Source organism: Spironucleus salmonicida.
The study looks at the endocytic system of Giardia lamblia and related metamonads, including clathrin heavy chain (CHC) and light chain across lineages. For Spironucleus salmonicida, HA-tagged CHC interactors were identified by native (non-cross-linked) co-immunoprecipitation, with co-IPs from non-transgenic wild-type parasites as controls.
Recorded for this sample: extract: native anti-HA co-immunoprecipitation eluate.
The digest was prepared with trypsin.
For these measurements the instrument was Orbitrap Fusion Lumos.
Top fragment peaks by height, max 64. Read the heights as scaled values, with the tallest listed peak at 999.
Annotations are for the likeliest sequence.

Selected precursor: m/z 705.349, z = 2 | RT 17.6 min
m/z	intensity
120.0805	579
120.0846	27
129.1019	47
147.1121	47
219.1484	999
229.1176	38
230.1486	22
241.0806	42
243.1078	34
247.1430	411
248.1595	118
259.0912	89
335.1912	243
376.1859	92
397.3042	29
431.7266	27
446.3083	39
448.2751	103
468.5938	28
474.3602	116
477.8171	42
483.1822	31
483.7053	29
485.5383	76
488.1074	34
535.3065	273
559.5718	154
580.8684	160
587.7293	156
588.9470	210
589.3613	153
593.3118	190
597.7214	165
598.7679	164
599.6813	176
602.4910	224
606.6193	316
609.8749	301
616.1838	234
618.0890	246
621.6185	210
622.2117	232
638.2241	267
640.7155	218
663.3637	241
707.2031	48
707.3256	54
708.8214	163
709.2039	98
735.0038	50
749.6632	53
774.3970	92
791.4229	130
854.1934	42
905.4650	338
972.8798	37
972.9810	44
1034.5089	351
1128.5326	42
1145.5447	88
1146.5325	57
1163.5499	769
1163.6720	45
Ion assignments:
120.08,imm. F
129.10,y1-18
147.11,y1
219.15,a2
229.12,internal VE
230.15,y2-18
241.08,internal EE-18
243.11,internal NQ
247.14,b2
248.16,y2
259.09,internal EE
335.19,y3
376.19,b3
448.28,y4
535.31,y5
663.36,y6
774.40,y7-17
791.42,y7
905.47,y8
1034.51,y9
1145.54,y10-18
1146.53,y10-17
1163.55,y10
Rank 1: FVEENQQSLSTK (prob. 0.99)
PTMs: none | Calculated mass: 1408.6834 Da | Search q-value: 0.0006 | Neutral mass: 1408.683 Da | Residues the ladder does not order: F1-V2